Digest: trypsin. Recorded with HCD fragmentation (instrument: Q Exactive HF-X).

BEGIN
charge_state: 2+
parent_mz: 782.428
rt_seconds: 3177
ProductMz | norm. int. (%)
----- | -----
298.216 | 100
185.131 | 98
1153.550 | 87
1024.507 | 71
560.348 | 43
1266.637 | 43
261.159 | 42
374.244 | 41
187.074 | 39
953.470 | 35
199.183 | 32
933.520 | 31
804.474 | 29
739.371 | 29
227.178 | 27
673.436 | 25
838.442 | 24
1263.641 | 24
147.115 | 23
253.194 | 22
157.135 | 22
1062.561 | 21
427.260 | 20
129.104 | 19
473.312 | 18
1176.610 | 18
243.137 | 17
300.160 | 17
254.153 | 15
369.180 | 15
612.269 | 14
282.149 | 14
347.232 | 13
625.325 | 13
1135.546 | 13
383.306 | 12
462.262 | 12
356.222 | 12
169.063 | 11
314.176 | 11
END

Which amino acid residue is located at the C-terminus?
K, that is, lysine.

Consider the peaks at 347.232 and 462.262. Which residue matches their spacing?
Between the peaks lies a gap of 115.030, matching aspartate (D), for which the residue mass is 115.027.

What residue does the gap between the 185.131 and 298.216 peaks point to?
The two peaks differ by 113.085; this matches leucine or isoleucine (L/I), residue mass 113.084.

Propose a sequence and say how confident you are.
#1 LALLEADVNYDTVK 0.99

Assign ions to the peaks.
y1-H2O 129.104 | y1 147.115 | a2 157.135 | b2 185.131 | LL-CO internal 199.183 | LL internal 227.178 | LE internal 243.137 | b3 298.216 | LEA internal 314.176 | y3 347.232 | LLE internal 356.222 | ALLE internal 427.260 | y4 462.262 | y5 625.325 | y6 739.371 | y7 838.442 | y8 953.470 | y9 1024.507 | y10-H2O 1135.546 | y10 1153.550 | y11 1266.637
Probable second peptide in the scan: EGLSNEEMLSVLNK, charge 2, m/z 781.90; its peaks: b2 187.074 | y2 261.159 | b3 300.160 | y3 374.244 | y4 473.312 | y5 560.348 | y6 673.436 | y7 804.474 | y8 933.520 | y9 1062.561 | y10 1176.610 | y11 1263.641